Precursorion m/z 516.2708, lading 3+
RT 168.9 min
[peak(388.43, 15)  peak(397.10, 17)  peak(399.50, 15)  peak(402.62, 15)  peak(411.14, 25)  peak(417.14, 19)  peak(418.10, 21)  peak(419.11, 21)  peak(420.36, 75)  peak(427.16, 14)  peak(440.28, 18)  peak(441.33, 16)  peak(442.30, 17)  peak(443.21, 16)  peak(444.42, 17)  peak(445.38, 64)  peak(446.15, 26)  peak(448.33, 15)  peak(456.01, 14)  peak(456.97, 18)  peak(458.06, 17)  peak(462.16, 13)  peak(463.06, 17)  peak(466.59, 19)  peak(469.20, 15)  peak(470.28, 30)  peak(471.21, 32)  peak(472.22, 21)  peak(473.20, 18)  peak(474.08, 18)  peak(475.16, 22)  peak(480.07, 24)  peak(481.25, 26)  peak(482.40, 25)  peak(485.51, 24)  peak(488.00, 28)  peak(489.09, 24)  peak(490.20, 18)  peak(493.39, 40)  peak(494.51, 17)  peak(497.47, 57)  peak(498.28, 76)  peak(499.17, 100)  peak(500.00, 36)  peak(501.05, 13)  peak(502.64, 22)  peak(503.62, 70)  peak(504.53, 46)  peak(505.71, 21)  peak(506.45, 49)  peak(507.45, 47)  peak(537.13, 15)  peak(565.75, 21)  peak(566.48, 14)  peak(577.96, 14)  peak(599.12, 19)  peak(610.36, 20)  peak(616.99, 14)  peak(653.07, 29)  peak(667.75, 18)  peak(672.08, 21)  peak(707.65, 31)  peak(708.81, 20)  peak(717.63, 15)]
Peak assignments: 444.42: y3
Match: KMQAGEEVTELRR
Posterior probability: 40%
Other contenders: anything else (60%)
Measured neutral mass: 1545.791 Da

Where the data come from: The biological source of the sample is Homo sapiens. Conditions of this sample: material: carotid atherosclerotic plaque tissue; clinical group: carotid atherosclerosis; method: SDS-PAGE in-gel tryptic digest, label-free LC-MS/MS; fraction: gel band 2. For digestion, trypsin was used. Ion dissociation was performed by CID. Expect fragment mass errors of up to 0.5 m/z.